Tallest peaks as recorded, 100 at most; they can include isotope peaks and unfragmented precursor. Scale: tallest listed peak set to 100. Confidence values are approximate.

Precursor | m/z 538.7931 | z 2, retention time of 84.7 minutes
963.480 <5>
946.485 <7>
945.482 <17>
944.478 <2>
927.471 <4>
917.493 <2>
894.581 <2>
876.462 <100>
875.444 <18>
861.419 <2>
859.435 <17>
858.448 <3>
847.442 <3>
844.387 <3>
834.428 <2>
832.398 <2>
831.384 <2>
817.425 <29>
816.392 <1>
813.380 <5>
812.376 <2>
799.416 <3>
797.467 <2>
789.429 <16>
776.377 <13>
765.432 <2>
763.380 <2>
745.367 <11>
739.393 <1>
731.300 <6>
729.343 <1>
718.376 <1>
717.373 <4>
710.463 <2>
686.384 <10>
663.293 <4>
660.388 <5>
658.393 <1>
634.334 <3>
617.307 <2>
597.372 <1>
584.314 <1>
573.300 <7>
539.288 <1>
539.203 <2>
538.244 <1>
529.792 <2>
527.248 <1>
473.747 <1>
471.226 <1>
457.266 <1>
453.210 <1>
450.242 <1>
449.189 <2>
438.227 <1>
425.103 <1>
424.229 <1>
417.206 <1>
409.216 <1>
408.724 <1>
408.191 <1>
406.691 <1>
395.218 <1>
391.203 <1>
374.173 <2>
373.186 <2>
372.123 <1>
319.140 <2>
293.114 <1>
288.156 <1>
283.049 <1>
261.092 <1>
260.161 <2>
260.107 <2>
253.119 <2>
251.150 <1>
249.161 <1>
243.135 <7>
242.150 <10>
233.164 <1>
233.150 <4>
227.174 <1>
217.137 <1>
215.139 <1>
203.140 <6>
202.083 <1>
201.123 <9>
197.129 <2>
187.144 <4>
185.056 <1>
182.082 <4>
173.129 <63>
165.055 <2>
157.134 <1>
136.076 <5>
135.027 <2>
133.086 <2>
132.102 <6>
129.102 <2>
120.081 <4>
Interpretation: SLSERIMQL
Match confidence: firm
Matched intensity: 65%; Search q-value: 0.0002; Measured neutral mass: 1075.572 Da
Peak assignments: y(1) 132.102; y(2) 260.161; y(3) 391.203; y(5) 660.388; y(6) 789.429; y(6)²⁺ 395.218; y(7) 876.462; b(2) 201.123; b(3) 288.156; b(5) 573.300; b(6) 686.384; b(7) 817.425; b(7)²⁺ 409.216; b(8) 945.482; y(2)-H2O 242.150; y(2)-NH3 243.135; y(3)-NH3 374.173; y(7)-H2O 858.448; y(7)-NH3 859.435; b(7)-H2O 799.416; b(8)-H2O 927.471; a(2) 173.129; a(6) 658.393; a(8) 917.493; prec-H2O²⁺ 529.792; MQ internal 260.107; SER internal 373.186; b(8) 13C 946.485

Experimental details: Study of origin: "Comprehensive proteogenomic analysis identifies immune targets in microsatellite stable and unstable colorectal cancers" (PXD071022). The specimen is from Homo sapiens. The sample: material: primary tumor tissue (colon); clinical group: colorectal adenocarcinoma; extract: HLA class I peptides (W6/32 immunoprecipitation). Undigested sample; no protease applied. For these measurements the instrument was Orbitrap Ascend.